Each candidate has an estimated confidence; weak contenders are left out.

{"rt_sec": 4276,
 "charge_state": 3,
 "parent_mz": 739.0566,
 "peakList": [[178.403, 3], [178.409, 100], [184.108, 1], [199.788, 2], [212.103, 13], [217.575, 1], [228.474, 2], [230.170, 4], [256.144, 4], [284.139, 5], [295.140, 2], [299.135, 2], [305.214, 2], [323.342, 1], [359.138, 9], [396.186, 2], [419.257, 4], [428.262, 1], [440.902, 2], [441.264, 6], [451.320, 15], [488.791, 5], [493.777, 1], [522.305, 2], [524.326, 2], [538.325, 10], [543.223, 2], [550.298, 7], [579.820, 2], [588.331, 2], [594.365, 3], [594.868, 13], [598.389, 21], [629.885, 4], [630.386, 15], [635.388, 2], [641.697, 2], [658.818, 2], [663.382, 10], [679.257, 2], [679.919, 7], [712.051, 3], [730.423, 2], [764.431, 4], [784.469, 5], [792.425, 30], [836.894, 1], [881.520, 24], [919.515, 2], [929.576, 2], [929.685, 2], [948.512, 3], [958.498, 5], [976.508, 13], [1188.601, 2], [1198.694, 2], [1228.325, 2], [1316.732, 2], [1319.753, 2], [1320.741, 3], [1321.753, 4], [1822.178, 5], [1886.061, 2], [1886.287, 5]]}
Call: [TMTpro]-NMLEPSPNM[Oxidation]PWFK[TMTpro]
Confidence in the match: 0.95
Close rivals: none in contention
Chemical formula: C89[13C]14H157N19[15N]4O26S2 | Theoretical neutral mass: 2214.1463 Da | Mass error: +0.8 ppm | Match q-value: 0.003 | Organism: Homo sapiens | Observed mass: 2214.148 Da | Cleavage: one end was not made by the enzyme | Residues whose order the peaks leave open: P5-S6, P7-M9
Peak identities: 792.43: b4, 881.52: y4, 598.39: y2, 451.32: y1, 976.51: b6, 663.38: b3, 359.14: internal PNM[Oxidation], 550.30: b2, 441.26: y4++, 958.50: b6-H2O, 784.47: y3, 764.43: a4, 419.26: b1, 948.51: a6, 396.19: internal PSPN, 635.39: a3, 305.21: intact tag, 543.22: internal PSPNM[Oxidation], 522.31: a2, 299.14: internal SPN

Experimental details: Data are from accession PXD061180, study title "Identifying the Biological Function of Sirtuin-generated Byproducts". Sample organism: Homo sapiens. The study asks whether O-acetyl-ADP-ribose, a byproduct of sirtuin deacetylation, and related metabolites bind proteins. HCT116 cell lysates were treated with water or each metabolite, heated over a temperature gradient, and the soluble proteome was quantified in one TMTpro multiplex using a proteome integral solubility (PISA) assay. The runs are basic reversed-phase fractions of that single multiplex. Sample details: strain: HCT116; material: cell lysate; extract: soluble fraction after 48-58 °C heat gradient; multiplexed treatments: water control, O-acetyl-ADP-ribose, ADP-ribose, nicotinamide, NAD, AMP (1 mM each). Digestion of the proteins employed trypsin. Note that the data were acquired on Orbitrap Fusion Lumos with HCD fragmentation.